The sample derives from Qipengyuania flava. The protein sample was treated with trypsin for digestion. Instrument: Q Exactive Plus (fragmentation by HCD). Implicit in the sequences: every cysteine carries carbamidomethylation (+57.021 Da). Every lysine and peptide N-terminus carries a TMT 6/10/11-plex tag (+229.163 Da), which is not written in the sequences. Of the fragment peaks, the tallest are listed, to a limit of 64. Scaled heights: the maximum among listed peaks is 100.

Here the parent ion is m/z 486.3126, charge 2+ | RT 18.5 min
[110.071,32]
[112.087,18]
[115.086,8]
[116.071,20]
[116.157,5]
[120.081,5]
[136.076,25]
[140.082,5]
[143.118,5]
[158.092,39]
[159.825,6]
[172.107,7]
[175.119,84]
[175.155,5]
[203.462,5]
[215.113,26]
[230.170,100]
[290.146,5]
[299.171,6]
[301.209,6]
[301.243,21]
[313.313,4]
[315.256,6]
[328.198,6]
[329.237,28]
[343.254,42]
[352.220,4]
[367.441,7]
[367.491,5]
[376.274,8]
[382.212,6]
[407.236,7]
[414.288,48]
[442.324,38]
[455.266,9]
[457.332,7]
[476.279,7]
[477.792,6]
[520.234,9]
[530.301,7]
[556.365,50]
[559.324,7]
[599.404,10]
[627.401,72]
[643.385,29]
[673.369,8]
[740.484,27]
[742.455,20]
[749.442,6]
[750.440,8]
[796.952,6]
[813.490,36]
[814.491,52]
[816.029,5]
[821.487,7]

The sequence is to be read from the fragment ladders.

The 2+ precursor ion, m/z 486.3126, has neutral mass 970.611 Da.

y ladder, starting at 19.018 for water plus a proton, read from the C-terminus:
y1 175.119: +156.101 = R
y ion 530.301: +355.182 = a stretch of undetermined residues
y ion 643.385: +113.084 = L/I
MH+ minus the last y ion: 328.23 = V with the terminal +229.16

b ladder, read from the N-terminal end, beginning with a proton (1.007):
b1 329.237: +328.230 = V with the terminal +229.16
b2 442.324: +113.087 = L/I
b3 556.365: +114.041 = N
b4 627.401: +71.036 = A
b5 740.484: +113.083 = L/I
MH+ less water exceeds the last b ion by 213.12, corresponding to possibly G + R, or N + V (order not shown)

Across the two ladders, b 740.484 to the complement of y 175.119: 57.02 = G

Calculated mass 970.613 Da; matched peptide VLNALGR. The mass differences alone cannot distinguish L from I.

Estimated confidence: 0.99
Fragment assignments: y1 = 175.119, y5 = 530.301, y6 = 643.385, b1 = 329.237, b2 = 442.324, b3 = 556.365, b4 = 627.401, b5 = 740.484, y1-NH3 = 158.092, y2-NH3 = 215.113, y3-NH3 = 328.198, a1 = 301.243, a4 = 599.404, precursor-NH3^2+ = 477.792, LNA internal = 299.171, immonium R-NH3 = 112.087, tag ion = 230.170